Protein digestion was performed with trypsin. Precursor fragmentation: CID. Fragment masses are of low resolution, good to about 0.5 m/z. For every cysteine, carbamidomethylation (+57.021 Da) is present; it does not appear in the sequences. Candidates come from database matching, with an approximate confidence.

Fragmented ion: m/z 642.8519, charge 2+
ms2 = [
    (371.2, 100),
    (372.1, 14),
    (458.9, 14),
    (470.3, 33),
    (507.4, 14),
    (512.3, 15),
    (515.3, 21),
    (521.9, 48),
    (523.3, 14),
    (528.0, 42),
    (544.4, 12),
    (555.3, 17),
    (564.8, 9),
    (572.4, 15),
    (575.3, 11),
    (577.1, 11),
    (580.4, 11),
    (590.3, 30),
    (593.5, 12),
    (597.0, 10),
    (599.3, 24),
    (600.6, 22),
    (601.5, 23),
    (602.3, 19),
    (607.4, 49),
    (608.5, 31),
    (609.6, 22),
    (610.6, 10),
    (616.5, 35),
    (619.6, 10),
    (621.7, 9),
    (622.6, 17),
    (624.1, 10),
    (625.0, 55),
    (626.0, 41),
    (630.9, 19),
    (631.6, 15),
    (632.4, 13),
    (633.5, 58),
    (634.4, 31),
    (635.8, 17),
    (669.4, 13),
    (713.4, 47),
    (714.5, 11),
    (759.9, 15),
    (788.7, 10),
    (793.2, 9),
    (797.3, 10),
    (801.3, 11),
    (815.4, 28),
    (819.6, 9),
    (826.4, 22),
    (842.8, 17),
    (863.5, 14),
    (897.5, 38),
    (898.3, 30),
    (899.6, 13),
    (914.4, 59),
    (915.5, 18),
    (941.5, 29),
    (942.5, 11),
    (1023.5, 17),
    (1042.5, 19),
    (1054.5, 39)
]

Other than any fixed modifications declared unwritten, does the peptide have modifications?
No reportable modification.

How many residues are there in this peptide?
It has 11 residues.

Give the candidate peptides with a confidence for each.
VMLDLNEVPVR
Reliability: 0.99

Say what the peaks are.
- 371.2: y3
- 372.1: y3 isotope
- 470.3: y4
- 528.0: y9 2+
- 572.4: b5
- 593.5: y10 2+
- 599.3: y5
- 633.5: prec-H2O 2+
- 713.4: y6
- 714.5: y6 isotope
- 797.3: b7-H2O
- 815.4: b7
- 826.4: y7
- 914.4: b8
- 915.5: b8 isotope
- 941.5: y8
- 942.5: y8 isotope
- 1054.5: y9

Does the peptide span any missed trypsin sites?
Zero.

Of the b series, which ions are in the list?
b5, b7 and b8.

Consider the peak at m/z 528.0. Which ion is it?
m/z 528.0: y9 2+, the last 9 residues (LDLNEVPVR), charge 2+.